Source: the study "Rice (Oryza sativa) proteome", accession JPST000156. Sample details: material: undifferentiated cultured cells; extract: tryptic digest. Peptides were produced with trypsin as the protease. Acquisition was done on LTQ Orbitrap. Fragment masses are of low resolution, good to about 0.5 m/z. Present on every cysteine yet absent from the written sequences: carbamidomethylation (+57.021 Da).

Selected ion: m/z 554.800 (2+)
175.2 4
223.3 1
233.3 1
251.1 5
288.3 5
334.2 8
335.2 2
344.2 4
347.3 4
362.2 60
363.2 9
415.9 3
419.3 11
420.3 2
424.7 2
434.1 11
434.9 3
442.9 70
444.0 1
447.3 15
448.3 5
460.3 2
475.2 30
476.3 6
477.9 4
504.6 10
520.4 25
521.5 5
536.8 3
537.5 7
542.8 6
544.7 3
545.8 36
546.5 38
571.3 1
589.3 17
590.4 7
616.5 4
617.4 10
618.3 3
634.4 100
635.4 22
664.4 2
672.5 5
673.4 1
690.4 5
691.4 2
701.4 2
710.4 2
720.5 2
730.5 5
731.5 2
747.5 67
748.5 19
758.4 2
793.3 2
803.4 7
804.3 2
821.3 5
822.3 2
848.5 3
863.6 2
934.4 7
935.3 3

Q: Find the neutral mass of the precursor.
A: 1107.585 Da, i.e. (m/z − 1.00728) × 2.

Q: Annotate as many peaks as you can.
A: 175.2 is y1 +R, 288.3 is y2 +I, 419.3 is y3 +M, 520.4 is y4 +T, 634.4 is y5 +N, 747.5 is y6 +L, 442.9 is y7^2 +H, 362.2 is b3 +[Gln->pyro-Glu]-QIH, 475.2 is b4 +L, 589.3 is b5 +N, 690.4 is b6 +T, 821.3 is b7 +M, 934.4 is b8 +I, 616.5 is y5-H2O, 617.4 is y5-NH3, 730.5 is y6-NH3, 344.2 is b3-H2O, 672.5 is b6-H2O, 803.4 is b7-H2O, 334.2 is a3, 447.3 is a4, 545.8 is parent-H2O^2, 363.2 is b3 iso1, 420.3 is y3 iso1, 476.3 is b4 iso1, 521.5 is y4 iso1, 590.4 is b5 iso1, 618.3 is y5-NH3 iso1, 635.4 is y5 iso1, 691.4 is b6 iso1, 731.5 is y6-NH3 iso1, 748.5 is y6 iso1, 822.3 is b7 iso1, 935.3 is b8 iso1

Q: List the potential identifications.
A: [Gln->pyro-Glu]-QIHLNTMIR
Confidence: 0.99
Runners-up: none in contention

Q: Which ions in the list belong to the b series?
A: b3, b4, b5, b6, b7 and b8.

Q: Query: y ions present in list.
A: y1, y2, y3, y4, y5, y6 and y7.